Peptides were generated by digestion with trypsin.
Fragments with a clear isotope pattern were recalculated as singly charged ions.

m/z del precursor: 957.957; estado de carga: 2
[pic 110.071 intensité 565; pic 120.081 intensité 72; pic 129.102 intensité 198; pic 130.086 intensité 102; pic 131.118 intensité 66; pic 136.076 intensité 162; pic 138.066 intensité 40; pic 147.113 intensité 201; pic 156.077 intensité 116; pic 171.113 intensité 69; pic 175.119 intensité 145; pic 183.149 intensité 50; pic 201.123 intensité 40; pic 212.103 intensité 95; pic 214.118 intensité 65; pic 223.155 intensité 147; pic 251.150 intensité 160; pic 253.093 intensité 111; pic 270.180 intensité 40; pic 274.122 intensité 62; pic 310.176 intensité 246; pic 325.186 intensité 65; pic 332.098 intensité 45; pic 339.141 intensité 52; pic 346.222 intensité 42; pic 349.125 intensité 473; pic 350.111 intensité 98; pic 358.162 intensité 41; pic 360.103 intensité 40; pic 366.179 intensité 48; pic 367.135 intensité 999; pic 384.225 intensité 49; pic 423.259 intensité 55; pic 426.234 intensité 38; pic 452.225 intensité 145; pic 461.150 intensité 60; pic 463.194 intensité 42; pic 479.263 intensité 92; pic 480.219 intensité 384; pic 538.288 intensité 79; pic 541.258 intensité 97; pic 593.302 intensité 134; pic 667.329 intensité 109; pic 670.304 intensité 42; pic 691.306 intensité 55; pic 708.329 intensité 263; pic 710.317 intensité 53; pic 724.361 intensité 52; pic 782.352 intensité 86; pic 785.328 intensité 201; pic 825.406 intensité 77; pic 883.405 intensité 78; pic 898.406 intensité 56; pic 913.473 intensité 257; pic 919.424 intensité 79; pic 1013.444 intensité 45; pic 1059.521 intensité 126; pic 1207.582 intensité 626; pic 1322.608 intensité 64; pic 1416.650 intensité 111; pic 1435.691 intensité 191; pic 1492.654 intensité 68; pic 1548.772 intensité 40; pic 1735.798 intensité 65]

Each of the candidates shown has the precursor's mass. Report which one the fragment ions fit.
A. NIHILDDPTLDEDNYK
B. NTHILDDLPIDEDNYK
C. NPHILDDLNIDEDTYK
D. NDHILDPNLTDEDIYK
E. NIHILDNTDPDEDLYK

It's D: NDHILDPNLTDEDIYK. b and y ions matched in the spectrum: 2 for A, 2 for B, 4 for C, 17 for D and 7 for E.

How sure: confident, 99%
Peak identities: 110.07 is imm. H, 129.10 is y1-H2O, 130.09 is y1-NH3, 136.08 is imm. Y, 147.11 is y1, 212.10 is int(PN), 223.16 is int(HI-CO), 251.15 is int(HI), 253.09 is int(DH), 310.18 is y2, 325.19 is int(PNL), 339.14 is a3, 349.13 is b3-H2O, 350.11 is b3-NH3, 358.16 is int(EDI), 360.10 is int(DED), 366.18 is int(DHI), 367.14 is b3, 423.26 is y3, 426.23 is int(PNLT), 452.23 is a4, 461.15 is int(TDED), 463.19 is b4-NH3, 479.26 is int(DHIL), 480.22 is b4, 538.29 is y4, 541.26 is int(PNLTD), 593.30 is b5, 667.33 is y5, 670.30 is int(PNLTDE), 691.31 is b6-NH3, 708.33 is b6, 782.35 is y6, 883.41 is y7, 919.42 is b8, 1207.58 is y10, 1322.61 is y11, 1435.69 is y12, 1492.65 is b13, 1548.77 is y13